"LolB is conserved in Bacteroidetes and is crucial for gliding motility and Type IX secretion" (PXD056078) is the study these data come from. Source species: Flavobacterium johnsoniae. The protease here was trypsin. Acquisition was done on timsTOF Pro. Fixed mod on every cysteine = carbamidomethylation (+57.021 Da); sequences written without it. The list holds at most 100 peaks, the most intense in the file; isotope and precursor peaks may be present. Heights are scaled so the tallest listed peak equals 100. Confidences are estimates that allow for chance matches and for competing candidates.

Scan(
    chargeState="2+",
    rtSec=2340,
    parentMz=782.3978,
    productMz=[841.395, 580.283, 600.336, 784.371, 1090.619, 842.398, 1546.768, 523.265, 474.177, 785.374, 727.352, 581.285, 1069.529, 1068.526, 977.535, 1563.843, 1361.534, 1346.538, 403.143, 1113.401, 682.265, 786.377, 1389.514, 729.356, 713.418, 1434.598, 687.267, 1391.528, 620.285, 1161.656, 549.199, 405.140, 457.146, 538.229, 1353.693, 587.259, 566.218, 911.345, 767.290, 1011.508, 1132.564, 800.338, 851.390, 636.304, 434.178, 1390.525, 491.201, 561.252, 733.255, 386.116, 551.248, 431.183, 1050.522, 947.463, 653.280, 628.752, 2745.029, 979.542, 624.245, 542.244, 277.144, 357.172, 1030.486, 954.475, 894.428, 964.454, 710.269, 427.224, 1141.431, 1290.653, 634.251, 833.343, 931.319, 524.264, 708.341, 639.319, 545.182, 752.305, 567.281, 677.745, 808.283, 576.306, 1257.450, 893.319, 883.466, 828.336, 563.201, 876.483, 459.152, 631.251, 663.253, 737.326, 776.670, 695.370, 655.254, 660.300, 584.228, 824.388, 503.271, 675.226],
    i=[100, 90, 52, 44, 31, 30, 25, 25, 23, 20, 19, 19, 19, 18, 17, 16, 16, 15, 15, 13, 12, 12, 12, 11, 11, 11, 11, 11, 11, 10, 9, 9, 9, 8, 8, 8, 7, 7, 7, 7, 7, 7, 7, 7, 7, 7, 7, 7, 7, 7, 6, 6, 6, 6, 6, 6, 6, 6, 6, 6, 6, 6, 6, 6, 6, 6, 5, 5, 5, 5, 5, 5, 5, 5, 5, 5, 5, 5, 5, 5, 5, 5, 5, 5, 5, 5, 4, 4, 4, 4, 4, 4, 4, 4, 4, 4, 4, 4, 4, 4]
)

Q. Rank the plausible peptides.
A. CNQALTYLPQLDK
Match confidence: firm

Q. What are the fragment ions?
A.
386.116,b3-NH3
403.143,b3
457.146,b4-NH3
474.177,b4
587.259,b5
600.336,y5
713.418,y6
876.483,y7
964.454,b8
977.535,y8
1090.619,y9
1161.656,y10

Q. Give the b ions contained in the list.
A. b3, b4, b5 and b8.

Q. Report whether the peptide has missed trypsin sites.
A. Missed sites: 0.

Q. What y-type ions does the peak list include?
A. y5, y6, y7, y8, y9 and y10.